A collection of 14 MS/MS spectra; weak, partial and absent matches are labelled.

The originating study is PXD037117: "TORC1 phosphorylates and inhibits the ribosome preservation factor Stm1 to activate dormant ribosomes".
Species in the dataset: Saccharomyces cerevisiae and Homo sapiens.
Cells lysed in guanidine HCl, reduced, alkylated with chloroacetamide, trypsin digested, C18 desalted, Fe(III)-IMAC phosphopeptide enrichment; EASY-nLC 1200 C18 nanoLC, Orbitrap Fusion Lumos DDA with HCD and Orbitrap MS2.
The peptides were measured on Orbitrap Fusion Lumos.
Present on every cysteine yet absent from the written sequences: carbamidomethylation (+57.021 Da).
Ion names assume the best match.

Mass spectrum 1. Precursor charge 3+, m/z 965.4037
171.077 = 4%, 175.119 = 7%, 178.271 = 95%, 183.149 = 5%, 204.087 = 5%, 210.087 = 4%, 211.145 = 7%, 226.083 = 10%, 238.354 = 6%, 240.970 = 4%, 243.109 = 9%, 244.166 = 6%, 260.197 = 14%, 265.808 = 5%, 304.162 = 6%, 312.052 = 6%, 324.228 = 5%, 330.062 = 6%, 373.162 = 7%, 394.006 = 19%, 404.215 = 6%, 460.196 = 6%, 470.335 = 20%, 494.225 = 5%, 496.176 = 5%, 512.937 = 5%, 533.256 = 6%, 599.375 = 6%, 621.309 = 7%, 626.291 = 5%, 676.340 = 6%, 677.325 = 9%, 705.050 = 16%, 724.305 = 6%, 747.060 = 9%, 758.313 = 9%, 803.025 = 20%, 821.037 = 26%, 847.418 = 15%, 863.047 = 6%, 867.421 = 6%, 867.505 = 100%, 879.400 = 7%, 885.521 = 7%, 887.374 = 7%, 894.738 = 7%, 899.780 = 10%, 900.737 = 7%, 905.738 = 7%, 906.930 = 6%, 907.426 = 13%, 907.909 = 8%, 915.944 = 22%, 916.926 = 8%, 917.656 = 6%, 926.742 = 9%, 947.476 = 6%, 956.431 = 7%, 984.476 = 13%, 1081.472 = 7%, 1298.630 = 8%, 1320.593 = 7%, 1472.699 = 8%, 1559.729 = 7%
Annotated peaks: nothing assigned
Assignment: unidentified

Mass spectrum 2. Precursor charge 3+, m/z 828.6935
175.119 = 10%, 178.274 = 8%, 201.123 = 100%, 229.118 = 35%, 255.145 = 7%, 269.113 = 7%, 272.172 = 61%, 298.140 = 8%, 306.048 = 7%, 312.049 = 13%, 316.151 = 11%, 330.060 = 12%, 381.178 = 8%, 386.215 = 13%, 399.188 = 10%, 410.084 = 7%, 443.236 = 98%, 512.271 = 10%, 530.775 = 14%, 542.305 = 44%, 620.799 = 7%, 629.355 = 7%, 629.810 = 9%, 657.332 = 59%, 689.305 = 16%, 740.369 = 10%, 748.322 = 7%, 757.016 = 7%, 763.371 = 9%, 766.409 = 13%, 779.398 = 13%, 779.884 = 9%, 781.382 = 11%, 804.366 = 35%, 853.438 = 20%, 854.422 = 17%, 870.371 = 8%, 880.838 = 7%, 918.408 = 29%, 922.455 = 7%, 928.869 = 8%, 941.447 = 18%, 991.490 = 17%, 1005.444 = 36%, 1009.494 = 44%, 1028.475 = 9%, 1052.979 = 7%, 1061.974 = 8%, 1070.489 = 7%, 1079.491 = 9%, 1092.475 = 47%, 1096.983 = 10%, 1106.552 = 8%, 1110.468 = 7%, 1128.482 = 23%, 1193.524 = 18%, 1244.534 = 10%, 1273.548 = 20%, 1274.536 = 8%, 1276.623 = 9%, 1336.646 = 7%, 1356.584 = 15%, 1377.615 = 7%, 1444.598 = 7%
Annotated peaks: y(1) = 175.119, a(2) = 201.123, b(2) = 229.118, y(2)-NH3 = 255.145, y(2) = 272.172, b(3)-H2O = 298.140, b(3) = 316.151, y(3) = 386.215, b(4)-H2O = 399.188, y(4) = 443.236, b(5)-H2O = 512.271, y(5) = 542.305, b(6) = 629.355, y(6) = 657.332, y(13)^2+ = 689.305, y(7)-CH4SO = 740.369, b(7) = 766.409, y(7) = 804.366, b(8) = 853.438, y(8)-CH4SO = 854.422, y(8) = 918.408, b(9)-H2O = 922.455, y(9)-CH4SO = 941.447, y(9) = 1005.444, b(10)-H3PO4 = 1009.494, y(10)-CH4SO = 1028.475, y(21)-H3PO4^2+ = 1079.491, y(10) = 1092.475, b(11)-H3PO4 = 1106.552, y(21)^2+ = 1128.482, y(11) = 1193.524, b(12)-H2O = 1273.548, b(12)-H2O isotope = 1274.536, y(13) = 1377.615
Assignment: DLSTLVHSSS[+79.9663]PSTSSNM[+15.9949]DVGNPR
Confidence: moderate
Alternative assignments: DLSTLVHSS[+79.9663]SPSTSSNM[+15.9949]DVGNPR - very weak
The doubt is over which residue is modified.

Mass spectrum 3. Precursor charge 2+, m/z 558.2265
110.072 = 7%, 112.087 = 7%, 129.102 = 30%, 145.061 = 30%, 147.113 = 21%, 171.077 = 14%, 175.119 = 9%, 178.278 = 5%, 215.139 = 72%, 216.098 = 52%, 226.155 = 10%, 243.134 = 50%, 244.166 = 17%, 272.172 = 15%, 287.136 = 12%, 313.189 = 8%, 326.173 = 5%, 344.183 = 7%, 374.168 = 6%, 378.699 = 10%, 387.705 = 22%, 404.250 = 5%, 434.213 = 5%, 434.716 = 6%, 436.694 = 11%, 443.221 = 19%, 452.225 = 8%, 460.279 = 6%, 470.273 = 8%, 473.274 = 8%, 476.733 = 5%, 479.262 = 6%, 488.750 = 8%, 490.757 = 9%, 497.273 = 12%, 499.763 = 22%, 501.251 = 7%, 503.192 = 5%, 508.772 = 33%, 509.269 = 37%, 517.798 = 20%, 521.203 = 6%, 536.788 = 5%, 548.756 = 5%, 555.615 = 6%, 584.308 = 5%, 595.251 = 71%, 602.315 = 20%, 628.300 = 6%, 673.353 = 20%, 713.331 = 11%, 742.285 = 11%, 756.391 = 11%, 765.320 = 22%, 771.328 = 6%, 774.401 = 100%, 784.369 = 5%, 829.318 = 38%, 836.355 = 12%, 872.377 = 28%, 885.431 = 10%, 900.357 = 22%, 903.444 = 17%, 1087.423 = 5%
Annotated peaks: y(1)-H2O = 129.102, b(2) = 145.061, y(1) = 147.113, b(3) = 216.098, y(2)-H2O = 226.155, y(2) = 244.166, b(4) = 287.136, y(3)-H3PO4 = 313.189, b(5) = 374.168, y(5)-H3PO4 = 497.273, b(6)-H2O = 503.192, b(6) = 521.203, y(5) = 595.251, y(6) = 742.285, y(7)-CH4SO = 765.320, y(7) = 829.318, y(8)-CH4SO = 836.355, y(8) = 900.357
Assignment: SGAASM[+15.9949]PSS[+79.9663]PK
Confidence: strong
Alternative assignments: none

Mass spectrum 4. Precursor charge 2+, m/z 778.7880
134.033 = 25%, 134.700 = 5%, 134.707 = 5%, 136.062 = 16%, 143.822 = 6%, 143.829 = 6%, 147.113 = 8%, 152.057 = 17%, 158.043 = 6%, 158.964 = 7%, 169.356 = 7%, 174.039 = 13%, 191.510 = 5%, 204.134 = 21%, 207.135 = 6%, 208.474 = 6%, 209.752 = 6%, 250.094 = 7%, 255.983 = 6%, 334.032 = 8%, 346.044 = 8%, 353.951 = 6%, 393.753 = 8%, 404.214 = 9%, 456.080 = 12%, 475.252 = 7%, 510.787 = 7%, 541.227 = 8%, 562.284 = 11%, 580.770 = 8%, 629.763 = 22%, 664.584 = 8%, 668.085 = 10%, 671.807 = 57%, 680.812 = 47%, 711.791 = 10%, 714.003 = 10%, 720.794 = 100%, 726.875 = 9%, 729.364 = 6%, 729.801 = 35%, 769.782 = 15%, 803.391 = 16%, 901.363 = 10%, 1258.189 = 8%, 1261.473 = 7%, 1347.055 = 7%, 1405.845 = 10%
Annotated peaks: y(1) = 147.113, y(2) = 204.134, y(4) = 404.214, y(5) = 475.252, y(6) = 562.284, y(12)-H3PO4^2+ = 629.763, p-H3PO4^2+ = 729.801, p-H2O^2+ = 769.782, y(9)-H3PO4 = 803.391, y(9) = 901.363
Assignment: EAS[+79.9663]CKS[+79.9663]TASAAEGK
Confidence: moderate
Alternative assignments: EAS[+79.9663]CKST[+79.9663]ASAAEGK - very weak
The doubt is over which residue is modified.

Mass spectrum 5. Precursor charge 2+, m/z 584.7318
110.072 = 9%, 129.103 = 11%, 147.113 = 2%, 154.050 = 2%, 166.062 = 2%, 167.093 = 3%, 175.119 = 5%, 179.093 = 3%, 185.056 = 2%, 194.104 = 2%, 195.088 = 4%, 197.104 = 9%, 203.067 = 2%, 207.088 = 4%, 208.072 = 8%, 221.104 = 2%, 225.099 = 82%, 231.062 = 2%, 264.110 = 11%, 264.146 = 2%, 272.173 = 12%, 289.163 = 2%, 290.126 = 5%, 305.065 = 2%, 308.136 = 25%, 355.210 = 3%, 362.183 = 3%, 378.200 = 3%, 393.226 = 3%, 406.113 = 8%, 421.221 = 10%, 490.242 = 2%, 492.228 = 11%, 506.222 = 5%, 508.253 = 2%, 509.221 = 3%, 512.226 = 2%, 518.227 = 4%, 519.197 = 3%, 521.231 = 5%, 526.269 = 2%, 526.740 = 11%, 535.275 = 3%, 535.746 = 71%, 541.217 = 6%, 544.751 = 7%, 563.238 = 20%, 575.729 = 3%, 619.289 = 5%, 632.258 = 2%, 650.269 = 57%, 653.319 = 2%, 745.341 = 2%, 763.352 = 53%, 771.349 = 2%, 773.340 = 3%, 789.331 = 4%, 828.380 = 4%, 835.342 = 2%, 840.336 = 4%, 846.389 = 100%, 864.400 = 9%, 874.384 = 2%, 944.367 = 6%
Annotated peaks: imm(H) = 110.072, y(1) = 175.119, a(2) = 197.104, b(2)-H2O = 207.088, b(2) = 225.099, y(3) = 289.163, b(3)-H3PO4 = 308.136, b(3) = 406.113, b(4)-H3PO4 = 421.221, y(10)-H3PO4^2+ = 492.228, b(5)-H3PO4 = 508.253, b(4) = 519.197, p-H3PO4^2+ = 535.746, y(10)^2+ = 541.217, y(6) = 563.238, p-H2O^2+ = 575.729, y(7)-H2O = 632.258, y(7) = 650.269, y(8)-H2O = 745.341, y(8) = 763.352, y(9)-H3PO4 = 846.389, y(9) = 944.367
Assignment: SHT[+79.9663]LSGGCGGR
Confidence: very strong
Alternative assignments: none

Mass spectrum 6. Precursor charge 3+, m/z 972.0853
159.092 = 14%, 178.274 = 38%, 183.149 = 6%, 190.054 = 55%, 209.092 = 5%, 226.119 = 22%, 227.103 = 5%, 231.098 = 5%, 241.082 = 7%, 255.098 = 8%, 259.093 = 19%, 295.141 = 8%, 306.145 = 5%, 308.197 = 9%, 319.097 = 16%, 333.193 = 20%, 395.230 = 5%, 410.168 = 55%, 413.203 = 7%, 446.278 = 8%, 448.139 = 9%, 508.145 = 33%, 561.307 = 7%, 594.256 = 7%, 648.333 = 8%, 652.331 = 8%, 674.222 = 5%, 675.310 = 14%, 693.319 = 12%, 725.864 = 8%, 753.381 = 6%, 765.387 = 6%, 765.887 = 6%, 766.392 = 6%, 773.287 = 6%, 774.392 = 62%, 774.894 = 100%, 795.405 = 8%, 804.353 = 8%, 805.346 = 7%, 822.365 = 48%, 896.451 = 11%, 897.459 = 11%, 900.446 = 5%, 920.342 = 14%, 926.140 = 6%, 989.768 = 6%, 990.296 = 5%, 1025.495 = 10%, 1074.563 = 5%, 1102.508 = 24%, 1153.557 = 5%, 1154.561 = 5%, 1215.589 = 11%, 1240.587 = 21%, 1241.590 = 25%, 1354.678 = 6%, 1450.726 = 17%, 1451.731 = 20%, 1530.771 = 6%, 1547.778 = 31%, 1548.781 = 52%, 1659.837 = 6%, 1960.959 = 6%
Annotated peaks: imm(W) = 159.092, b(1) = 190.054, b(2)-CH4SO = 255.098, int PPL = 308.197, b(2) = 319.097, y(2) = 333.193, int PPLS = 395.230, int PSVE = 413.203, y(3) = 446.278, b(3) = 448.139, int PQS[+79.9663]D = 508.145, y(4) = 561.307, y(5) = 648.333, int PPLSQE = 652.331, y(12)^2+ = 725.864, y(13)-H2O^2+ = 765.387, y(13)-H2O^2+ isotope = 765.887, y(13)-H2O^2+ 2nd isotope = 766.392, y(13)^2+ = 774.392, y(13)^2+ isotope = 774.894, y(6) = 795.405, y(7) = 896.451, y(7) isotope = 897.459, y(8) = 1025.495, y(9) = 1153.557, y(9) isotope = 1154.561, y(10) = 1240.587, y(10) isotope = 1241.590, y(12) = 1450.726, y(12) isotope = 1451.731, y(13) = 1547.778, y(13) isotope = 1548.781
Assignment: [+42.0106]-M[+15.9949]EEPQS[+79.9663]DPSVEPPLSQETFSDLWK
Confidence: weak
Alternative assignments: [+42.0106]-M[+15.9949]EEPQSDPS[+79.9663]VEPPLSQETFSDLWK - weak
The doubt is over which residue is modified.

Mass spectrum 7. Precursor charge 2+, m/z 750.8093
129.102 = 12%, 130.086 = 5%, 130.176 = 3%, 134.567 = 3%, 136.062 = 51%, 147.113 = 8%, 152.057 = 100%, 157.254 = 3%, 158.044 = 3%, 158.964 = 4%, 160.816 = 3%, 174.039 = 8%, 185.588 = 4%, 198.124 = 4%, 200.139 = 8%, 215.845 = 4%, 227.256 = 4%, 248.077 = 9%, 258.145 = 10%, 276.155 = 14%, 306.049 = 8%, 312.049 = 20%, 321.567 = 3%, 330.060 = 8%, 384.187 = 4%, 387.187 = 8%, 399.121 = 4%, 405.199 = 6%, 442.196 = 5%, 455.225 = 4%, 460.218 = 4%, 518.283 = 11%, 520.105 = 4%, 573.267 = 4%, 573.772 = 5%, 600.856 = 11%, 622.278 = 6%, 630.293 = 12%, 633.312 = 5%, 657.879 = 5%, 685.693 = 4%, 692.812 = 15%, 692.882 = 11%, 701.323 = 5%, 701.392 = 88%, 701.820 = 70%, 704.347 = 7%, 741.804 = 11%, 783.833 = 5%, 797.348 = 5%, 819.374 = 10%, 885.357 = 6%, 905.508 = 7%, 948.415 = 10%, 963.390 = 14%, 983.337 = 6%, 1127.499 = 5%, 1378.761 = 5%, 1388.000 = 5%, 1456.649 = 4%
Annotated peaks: y(1)-H2O = 129.102, y(1)-NH3 = 130.086, y(1) = 147.113, y(2)-H2O = 258.145, y(2) = 276.155, y(3)-H2O = 387.187, y(3) = 405.199, b(4)-H3PO4 = 455.225, y(4) = 518.283, y(10)-H3PO4^2+ = 573.267, y(10)-H3PO4^2+ isotope = 573.772, y(11)-H3PO4^2+ = 630.293, y(5) = 633.312, p-H3PO4^2+ = 701.820, y(6) = 704.347, p-H2O^2+ = 741.804, y(7) = 819.374, b(8)-H3PO4 = 885.357, y(8) = 948.415, b(8) = 983.337
Assignment: [+42.0106]-TNS[+79.9663]KEDADIEEK
Confidence: very strong
Alternative assignments: none

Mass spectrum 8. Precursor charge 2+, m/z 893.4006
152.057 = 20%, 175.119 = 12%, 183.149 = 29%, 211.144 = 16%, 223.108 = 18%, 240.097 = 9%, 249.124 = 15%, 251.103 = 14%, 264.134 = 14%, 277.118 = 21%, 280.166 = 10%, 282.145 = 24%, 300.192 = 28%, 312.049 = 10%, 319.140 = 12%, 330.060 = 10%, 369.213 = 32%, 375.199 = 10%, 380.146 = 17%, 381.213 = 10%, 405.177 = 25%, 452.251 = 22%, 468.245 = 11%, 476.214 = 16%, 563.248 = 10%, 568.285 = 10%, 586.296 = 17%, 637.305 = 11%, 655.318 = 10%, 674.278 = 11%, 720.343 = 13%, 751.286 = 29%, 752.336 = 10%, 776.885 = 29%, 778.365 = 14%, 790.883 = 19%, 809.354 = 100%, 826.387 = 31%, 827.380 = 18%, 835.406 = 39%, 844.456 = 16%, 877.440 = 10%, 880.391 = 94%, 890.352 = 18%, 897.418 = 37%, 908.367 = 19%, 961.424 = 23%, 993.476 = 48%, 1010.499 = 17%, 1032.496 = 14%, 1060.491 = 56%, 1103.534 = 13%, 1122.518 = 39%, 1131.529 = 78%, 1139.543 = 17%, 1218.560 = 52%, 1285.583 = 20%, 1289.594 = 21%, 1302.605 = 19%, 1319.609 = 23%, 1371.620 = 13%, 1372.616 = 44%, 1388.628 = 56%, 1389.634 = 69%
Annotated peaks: nothing assigned
Assignment: no peptide assigned

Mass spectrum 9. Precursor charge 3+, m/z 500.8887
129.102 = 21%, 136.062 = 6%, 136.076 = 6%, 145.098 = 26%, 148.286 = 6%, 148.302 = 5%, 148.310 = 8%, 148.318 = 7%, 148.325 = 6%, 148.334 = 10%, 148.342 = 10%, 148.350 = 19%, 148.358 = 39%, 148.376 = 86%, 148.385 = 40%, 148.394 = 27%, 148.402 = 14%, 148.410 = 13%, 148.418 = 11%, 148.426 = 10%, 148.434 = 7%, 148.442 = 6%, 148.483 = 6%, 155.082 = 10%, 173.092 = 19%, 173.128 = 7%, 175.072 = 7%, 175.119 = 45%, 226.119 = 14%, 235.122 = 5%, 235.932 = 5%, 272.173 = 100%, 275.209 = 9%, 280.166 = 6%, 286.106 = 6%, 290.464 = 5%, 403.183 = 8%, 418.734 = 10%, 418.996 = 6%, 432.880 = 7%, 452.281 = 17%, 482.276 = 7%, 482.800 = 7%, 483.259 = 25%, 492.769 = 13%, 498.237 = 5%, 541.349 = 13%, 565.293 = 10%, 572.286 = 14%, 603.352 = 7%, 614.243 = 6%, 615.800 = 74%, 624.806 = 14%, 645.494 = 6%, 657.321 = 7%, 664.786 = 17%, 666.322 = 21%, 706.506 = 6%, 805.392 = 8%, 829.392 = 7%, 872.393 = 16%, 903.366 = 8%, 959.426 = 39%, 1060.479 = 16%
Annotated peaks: a(2) = 145.098, b(2)-H2O = 155.082, b(2) = 173.092, y(1) = 175.119, y(2) = 272.173, y(7)-H3PO4^2+ = 418.734, y(9)-H3PO4^2+ = 572.286, y(10)-H3PO4^2+ = 615.800, y(10)^2+ = 664.786, y(11)-H3PO4^2+ = 666.322
Assignment: ATSCFPRPMT[+79.9663]PR
Confidence: very strong
Alternative assignments: none

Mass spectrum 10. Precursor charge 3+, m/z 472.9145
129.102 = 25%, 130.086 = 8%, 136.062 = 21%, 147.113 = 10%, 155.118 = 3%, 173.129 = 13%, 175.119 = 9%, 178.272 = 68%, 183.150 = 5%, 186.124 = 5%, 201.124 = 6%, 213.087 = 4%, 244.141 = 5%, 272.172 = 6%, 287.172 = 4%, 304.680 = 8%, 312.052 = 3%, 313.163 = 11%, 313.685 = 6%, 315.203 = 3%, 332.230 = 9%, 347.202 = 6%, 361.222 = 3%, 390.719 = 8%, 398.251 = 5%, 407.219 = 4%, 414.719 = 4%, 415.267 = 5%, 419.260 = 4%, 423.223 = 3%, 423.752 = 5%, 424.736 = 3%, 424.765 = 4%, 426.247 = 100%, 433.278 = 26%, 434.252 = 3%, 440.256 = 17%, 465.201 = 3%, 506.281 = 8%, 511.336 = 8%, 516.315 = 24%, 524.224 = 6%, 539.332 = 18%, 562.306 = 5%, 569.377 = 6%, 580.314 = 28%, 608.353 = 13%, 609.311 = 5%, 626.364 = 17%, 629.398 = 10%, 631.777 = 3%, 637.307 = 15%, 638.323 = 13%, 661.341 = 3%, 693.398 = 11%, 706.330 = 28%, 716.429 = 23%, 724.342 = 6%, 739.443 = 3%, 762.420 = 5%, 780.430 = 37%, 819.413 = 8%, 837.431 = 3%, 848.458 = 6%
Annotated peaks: y(1)-H2O = 129.102, y(1)-NH3 = 130.086, y(1) = 147.113, int LS-CO = 173.129, int GK = 186.124, int LS = 201.124, b(2) = 244.141, int TGK = 287.172, b(3)-H3PO4 = 313.163, b(6)-H3PO4^2+ = 313.685, y(3)-NH3 = 315.203, y(3) = 332.230, y(6)^2+ = 347.202, y(7)^2+ = 390.719, y(4)-H2O = 415.267, b(4)-H3PO4 = 426.247, y(4) = 433.278, p-H3PO4^3+ = 440.256, y(5)-CH4SO = 516.315, b(4) = 524.224, b(5)-H3PO4 = 539.332, y(5)-H2O = 562.306, y(5) = 580.314, a(5) = 609.311, b(6)-H3PO4 = 626.364, y(6)-CH4SO = 629.398, b(5) = 637.307, y(6) = 693.398, b(6)-H2O = 706.330, y(7)-CH4SO = 716.429, b(6) = 724.342, b(7)-H3PO4 = 739.443, y(7)-H2O = 762.420, y(7) = 780.430, b(7)-H2O = 819.413, b(7) = 837.431
Assignment: RSS[+79.9663]LLSLM[+15.9949]TGKK
Confidence: strong
Alternative assignments: RS[+79.9663]SLLSLM[+15.9949]TGKK - very weak
The doubt is over which residue is modified.

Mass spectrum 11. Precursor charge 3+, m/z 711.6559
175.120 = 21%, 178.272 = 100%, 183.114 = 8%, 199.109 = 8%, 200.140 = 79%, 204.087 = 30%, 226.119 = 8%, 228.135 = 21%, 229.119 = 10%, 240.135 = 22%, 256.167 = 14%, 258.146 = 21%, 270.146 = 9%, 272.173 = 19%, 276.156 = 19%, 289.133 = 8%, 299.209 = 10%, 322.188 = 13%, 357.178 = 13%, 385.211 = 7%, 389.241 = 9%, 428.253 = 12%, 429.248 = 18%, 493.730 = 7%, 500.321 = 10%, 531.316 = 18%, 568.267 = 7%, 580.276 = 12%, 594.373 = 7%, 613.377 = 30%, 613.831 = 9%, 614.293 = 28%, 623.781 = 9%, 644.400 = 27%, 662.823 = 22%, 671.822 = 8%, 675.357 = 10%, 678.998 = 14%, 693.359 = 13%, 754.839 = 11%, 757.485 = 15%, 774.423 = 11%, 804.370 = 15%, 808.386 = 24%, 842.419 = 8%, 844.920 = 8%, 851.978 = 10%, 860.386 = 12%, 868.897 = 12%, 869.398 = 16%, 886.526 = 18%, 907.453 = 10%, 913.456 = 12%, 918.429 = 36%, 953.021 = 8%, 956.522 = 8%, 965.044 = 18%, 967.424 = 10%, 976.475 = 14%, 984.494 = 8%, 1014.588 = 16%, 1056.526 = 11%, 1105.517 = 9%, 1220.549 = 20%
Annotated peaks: y(1) = 175.120, b(2)-NH3 = 183.114, b(2) = 200.140, y(3)^2+ = 226.119, b(3) = 299.209, y(2) = 322.188, b(4) = 428.253, y(4) = 580.276, b(12)-H3PO4^2+ = 671.822, p-H3PO4^3+ = 678.998, y(5) = 693.359, y(12)-H3PO4^2+ = 754.839, y(13)-H3PO4^2+ = 804.370, y(6) = 808.386, y(14)-H3PO4^2+ = 868.897, y(14)-H3PO4^2+ isotope = 869.398, y(7) = 907.453, b(8)-NH3 = 913.456, y(15)-H3PO4^2+ = 918.429, y(15)^2+ = 967.424, y(8)-H3PO4 = 976.475, y(9)-H3PO4 = 1105.517, y(10)-H3PO4 = 1220.549
Assignment: AKVEVCKDES[+79.9663]VDLEEFR
Confidence: very strong
Alternative assignments: none

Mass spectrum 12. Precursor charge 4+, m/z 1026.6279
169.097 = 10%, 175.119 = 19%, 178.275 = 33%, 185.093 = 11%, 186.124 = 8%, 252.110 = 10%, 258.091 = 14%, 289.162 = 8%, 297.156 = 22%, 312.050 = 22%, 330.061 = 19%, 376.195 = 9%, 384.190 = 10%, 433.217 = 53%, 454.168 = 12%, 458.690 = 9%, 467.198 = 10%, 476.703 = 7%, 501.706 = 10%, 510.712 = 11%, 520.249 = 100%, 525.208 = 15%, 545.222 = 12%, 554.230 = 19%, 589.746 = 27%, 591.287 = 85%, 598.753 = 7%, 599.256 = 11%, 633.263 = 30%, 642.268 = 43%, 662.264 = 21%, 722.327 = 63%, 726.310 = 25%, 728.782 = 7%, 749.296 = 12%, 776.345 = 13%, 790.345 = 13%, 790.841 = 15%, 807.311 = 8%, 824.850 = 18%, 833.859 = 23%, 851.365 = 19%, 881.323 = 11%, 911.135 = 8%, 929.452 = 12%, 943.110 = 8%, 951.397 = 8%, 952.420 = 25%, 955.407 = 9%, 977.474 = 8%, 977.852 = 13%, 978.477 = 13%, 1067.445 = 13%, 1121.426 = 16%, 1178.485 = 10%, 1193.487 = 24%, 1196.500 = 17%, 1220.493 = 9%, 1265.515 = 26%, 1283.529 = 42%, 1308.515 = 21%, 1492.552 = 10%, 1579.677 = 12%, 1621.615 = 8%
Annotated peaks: int PA = 169.097, y(1) = 175.119, int SP = 185.093, b(2) = 252.110, int PC = 258.091, y(2) = 289.162, int PAQ = 297.156, y(3) = 376.195, int SPAQ = 384.190, y(4) = 433.217, b(4) = 454.168, b(9)-H2O^2+ = 467.198, b(10)-H2O^2+ = 510.712, y(5) = 520.249, b(5) = 525.208, b(11)-H2O^2+ = 554.230, b(12)-H2O^2+ = 589.746, y(6) = 591.287, b(12)^2+ = 598.753, b(13)-H2O^2+ = 633.263, b(13)^2+ = 642.268, b(6) = 662.264, y(7) = 722.327, b(15)^2+ = 726.310, b(7) = 749.296, b(16)^2+ = 790.345, b(16)^2+ isotope = 790.841, b(17)-H3PO4^2+ = 824.850, y(8) = 851.365, b(9) = 951.397, y(9) = 952.420, y(10) = 1067.445, b(12)-H2O = 1178.485, y(12)-H3PO4 = 1193.487, b(12) = 1196.500, b(13)-H2O = 1265.515, b(13) = 1283.529, y(13)-H3PO4 = 1308.515, b(16) = 1579.677
Assignment: HNSDAHSTTSSASPAQS[+79.9663]PCYSNQSDDGS[+79.9663]DTEMASGSNR
Confidence: weak
Alternative assignments: HNSDAHSTTSSASPAQSPCYS[+79.9663]NQSDDGS[+79.9663]DTEMASGSNR - very weak; HNSDAHSTTSSASPAQSPCYSNQS[+79.9663]DDGS[+79.9663]DTEMASGSNR - very weak
The doubt is over which residue is modified.

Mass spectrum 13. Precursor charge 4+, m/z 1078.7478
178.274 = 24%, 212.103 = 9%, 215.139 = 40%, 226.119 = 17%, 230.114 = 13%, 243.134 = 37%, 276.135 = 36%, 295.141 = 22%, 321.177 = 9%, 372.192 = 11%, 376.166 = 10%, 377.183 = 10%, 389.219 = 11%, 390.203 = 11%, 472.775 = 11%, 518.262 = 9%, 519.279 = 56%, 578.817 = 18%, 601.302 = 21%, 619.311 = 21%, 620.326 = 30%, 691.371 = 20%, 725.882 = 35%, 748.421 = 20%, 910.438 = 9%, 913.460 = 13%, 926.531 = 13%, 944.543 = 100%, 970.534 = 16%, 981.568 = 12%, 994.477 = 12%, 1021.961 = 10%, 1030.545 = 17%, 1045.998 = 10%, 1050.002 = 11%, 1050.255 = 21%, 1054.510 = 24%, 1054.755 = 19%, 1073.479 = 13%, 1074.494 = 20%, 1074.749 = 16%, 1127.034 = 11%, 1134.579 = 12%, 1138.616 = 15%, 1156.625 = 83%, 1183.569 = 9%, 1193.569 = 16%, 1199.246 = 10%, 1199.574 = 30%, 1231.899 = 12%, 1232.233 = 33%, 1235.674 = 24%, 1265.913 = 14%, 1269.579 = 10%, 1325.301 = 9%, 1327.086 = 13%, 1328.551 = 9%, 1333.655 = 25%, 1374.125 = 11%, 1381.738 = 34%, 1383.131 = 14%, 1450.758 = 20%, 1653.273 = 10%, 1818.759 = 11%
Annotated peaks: int QT-H2O = 212.103, a(2) = 215.139, int PQ = 226.119, int QT = 230.114, b(2) = 243.134, int FQ = 276.135, y(3) = 321.177, b(3)-H2O = 372.192, int SCK = 376.166, int FQT = 377.183, int LFQ = 389.219, b(3) = 390.203, y(9)^2+ = 472.775, b(4) = 518.262, y(5) = 519.279, y(11)^2+ = 578.817, b(5)-H2O = 601.302, b(5) = 619.311, y(6) = 620.326, y(13)^2+ = 691.371, y(14)-H3PO4^2+ = 725.882, y(7) = 748.421, b(8) = 910.438, y(17)-H3PO4^2+ = 913.460, y(9)-H2O = 926.531, y(9) = 944.543, b(18)-NH3^2+ = 1021.961, p-NH3^4+ = 1074.494, p-NH3^4+ isotope = 1074.749, y(20)^2+ = 1127.034, y(21)-H3PO4^2+ = 1134.579, y(11)-H2O = 1138.616, y(11) = 1156.625, y(21)^2+ = 1183.569, y(33)^3+ = 1231.899, y(33)^3+ isotope = 1232.233, b(11) = 1269.579, b(24)-NH3^2+ = 1374.125, y(13) = 1381.738, y(14)-H3PO4 = 1450.758, b(16) = 1818.759
Assignment: ELFQTPGHTEESMTDDKITEVSCKS[+79.9663]PQPDPVKTPTSSK
Confidence: very strong
Alternative assignments: none

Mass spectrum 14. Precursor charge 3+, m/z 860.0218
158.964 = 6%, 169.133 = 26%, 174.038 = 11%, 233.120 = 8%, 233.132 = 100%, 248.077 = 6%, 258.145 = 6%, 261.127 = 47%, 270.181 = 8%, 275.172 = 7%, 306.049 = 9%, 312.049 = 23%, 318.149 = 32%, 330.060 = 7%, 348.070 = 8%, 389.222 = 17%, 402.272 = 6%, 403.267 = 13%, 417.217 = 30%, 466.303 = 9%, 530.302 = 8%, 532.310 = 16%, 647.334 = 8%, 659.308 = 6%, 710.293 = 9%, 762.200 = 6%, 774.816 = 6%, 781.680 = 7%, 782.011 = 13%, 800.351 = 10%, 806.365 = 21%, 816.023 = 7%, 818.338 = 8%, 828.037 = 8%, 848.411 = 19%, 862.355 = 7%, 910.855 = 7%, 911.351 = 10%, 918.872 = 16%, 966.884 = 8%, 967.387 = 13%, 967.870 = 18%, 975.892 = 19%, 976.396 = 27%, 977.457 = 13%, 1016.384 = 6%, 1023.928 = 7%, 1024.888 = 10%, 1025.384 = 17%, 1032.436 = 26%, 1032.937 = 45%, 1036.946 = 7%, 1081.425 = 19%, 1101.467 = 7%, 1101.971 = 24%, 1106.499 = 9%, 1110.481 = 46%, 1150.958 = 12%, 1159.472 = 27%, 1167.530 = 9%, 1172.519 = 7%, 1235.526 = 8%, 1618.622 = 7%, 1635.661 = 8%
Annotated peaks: a(2) = 233.132, y(2)-NH3 = 258.145, b(2) = 261.127, int IGV = 270.181, y(2) = 275.172, b(3) = 318.149, a(4) = 389.222, y(3) = 403.267, b(4) = 417.217, b(5)-CH4SO = 466.303, b(5) = 530.302, y(4) = 532.310, y(5) = 647.334, y(12)-H3PO4^2+ = 710.293, y(13)-H3PO4^2+ = 774.816, y(14)-H3PO4^2+ = 818.338, y(7) = 848.411, y(16)-H3PO4^2+ = 918.872, y(16)^2+ = 967.870, y(17)-H3PO4^2+ = 975.892, y(17)-H3PO4^2+ isotope = 976.396, y(8) = 977.457, y(17)^2+ = 1024.888, y(17)^2+ isotope = 1025.384, y(18)-H3PO4^2+ = 1032.436, y(18)-H3PO4^2+ isotope = 1032.937, y(18)^2+ = 1081.425, y(9) = 1106.499, y(20)-H3PO4^2+ = 1110.481, y(20)-NH3^2+ = 1150.958, y(20)^2+ = 1159.472, y(14)-H3PO4 = 1635.661
Assignment: M[+15.9949]IGVLNNSSES[+79.9663]DEEESNDEKQK
Confidence: strong
Alternative assignments: none